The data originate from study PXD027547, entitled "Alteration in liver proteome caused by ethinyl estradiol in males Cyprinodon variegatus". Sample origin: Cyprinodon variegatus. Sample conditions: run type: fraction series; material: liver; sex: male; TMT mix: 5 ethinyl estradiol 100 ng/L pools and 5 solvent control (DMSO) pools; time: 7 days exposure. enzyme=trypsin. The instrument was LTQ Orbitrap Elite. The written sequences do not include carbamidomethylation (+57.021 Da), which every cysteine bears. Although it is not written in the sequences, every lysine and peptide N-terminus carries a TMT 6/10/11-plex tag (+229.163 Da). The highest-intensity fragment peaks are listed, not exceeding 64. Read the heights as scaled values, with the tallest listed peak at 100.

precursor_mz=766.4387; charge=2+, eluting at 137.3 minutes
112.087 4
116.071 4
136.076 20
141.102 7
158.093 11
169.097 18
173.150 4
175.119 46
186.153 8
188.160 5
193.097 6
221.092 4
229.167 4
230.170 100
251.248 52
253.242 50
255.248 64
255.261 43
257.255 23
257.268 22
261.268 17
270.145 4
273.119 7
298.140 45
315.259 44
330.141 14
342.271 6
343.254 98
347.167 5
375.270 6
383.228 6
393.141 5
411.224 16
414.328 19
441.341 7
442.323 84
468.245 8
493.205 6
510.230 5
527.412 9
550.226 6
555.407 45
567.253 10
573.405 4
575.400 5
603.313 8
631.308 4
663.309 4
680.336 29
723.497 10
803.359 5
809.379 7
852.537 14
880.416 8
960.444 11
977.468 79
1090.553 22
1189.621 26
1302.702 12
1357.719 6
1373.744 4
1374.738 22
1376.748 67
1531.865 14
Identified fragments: y1 at 175.119; y3 at 347.167; y4 at 510.230; y5 at 567.253; y6 at 680.336; y7 at 809.379; y8 at 880.416; y9 at 977.468; y10 at 1090.553; y11 at 1189.621; b1 at 343.254; b2 at 442.323; b3 at 555.407; b5 at 723.497; b6 at 852.537; y1-17 at 158.093; y2-17 at 273.119; y3-17 at 330.141; y4-17 at 493.205; y5-17 at 550.226; y6-17 at 663.309; y9-17 at 960.444; a1 at 315.259; a2 at 414.328; a3 at 527.412; p at 1531.865; int(PA-28) at 141.102; int(PA) at 169.097; int(GY-28) at 193.097; int(GY) at 221.092; int(PAE) at 298.140; int(GYGD) at 393.141; int(IPAE) at 411.224; int(PAELG) at 468.245; int(PAELGY) at 631.308; imm. R-17 at 112.087; imm. Y at 136.076; cleaved tag at 230.170
Best hit: LVIPAELGYGDR
Assignment confidence: 0.99
Formula: C67[13C]4H115N16[15N]O20; Theoretical neutral mass: 1530.8609 Da; Precursor error: +1.3 ppm; Intensity explained: 66%; Backbone bonds with an ion: 10 of 11; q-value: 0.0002; Observed mass: 1530.863 Da; Residues the ladder does not order: G10-D11